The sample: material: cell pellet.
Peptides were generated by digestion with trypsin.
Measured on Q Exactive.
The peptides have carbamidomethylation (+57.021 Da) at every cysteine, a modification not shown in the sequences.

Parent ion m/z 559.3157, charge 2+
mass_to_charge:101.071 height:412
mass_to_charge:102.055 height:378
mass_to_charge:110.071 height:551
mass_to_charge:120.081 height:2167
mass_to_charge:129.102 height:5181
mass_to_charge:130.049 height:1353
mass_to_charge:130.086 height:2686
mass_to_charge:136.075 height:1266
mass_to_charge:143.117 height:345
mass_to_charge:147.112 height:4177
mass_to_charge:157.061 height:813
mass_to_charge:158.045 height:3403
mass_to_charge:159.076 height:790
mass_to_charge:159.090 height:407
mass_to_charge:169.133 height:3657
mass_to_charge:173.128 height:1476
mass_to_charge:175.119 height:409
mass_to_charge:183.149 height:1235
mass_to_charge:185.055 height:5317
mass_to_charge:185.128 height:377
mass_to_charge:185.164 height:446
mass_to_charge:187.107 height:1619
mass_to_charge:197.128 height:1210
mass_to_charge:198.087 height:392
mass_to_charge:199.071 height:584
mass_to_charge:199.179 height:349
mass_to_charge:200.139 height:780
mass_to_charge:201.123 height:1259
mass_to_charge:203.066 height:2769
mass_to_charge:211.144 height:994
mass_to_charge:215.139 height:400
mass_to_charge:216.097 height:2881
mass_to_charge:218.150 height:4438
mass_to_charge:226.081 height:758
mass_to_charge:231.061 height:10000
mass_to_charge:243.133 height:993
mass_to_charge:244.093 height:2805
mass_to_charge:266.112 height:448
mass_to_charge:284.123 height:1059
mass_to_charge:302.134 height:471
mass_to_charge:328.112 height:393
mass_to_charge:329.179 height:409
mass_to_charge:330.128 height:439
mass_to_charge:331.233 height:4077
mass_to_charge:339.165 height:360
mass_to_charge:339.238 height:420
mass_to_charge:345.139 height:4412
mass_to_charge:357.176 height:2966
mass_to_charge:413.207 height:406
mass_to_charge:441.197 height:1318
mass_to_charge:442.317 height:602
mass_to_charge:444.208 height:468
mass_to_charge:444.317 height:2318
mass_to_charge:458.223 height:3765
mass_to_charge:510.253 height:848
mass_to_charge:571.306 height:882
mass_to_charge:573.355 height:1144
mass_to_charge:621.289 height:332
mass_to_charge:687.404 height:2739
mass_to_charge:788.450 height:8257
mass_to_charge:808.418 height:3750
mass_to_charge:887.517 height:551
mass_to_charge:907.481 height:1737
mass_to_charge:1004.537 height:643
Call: LPVGIQSFEK - very strong
Mods: none
Formula: C52H84N12O15
Precursor mass error: -1.0 ppm
Matched intensity: 21%
Backbone bonds with an ion: 5 of 9
Measured neutral mass: 1116.617 Da
Explained peaks: [(101.071, "imm(Q)"), (102.055, "imm(E)"), (120.081, "imm(F)"), (129.102, "y1-H2O"), (130.086, "y1-NH3"), (147.112, "y1"), (183.149, "a2"), (211.144, "b2"), (510.253, "y4"), (621.289, "y5-NH3"), (808.418, "y7"), (907.481, "y8"), (1004.537, "y9")]